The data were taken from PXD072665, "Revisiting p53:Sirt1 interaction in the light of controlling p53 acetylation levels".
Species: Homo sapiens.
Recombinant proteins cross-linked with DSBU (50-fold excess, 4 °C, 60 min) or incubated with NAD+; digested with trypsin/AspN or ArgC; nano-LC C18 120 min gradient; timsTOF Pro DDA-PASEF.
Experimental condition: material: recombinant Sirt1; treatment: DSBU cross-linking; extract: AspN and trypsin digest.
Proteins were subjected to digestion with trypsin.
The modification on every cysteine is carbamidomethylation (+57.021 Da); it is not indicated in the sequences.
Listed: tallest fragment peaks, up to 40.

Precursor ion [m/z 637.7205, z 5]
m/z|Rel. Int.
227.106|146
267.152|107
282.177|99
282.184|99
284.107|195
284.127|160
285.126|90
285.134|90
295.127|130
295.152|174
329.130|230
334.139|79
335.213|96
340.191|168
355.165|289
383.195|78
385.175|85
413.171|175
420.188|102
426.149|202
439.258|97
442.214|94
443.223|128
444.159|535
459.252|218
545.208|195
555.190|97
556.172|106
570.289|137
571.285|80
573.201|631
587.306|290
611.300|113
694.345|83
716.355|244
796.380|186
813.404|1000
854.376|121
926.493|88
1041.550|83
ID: CPADEPLAIMKPEIVFFGENLPEQFHR (confidence 90%)
Modified residues: only the fixed ones
Molecular formula: C145H218N36O41S2
Calculated mass: 3183.5522 Da
Error: +4.4 ppm
Backbone bonds with an ion: 9 of 26
Protein: NAD-dependent protein deacetylase sirtuin-1 (SIRT1, Q96EB6)
Protein positions: 398-424
Taxon: Homo sapiens
Order taken from the database: C1-A3, P6-A8, I9-N20, F25-R27
Peak labels:
  459.252 y3+
  587.306 y4+
  716.355 y5+
  813.404 y6+
  926.493 y7+
  329.130 b3+
  444.159 b4+
  573.201 b5+
  854.376 b8+
  295.152 y2-NH3+
  570.289 y4-NH3+
  796.380 y6-NH3+
  426.149 b4-H2O+
  555.190 b5-H2O+
  545.208 a5+
  227.106 int. EP
  282.184 int. PLA
  284.127 int. PAD
  285.134 int. FH
  334.139 int. FGE
  340.191 int. EPL
  355.165 int. PEQ
  413.171 int. PADE
  439.258 int. PEIV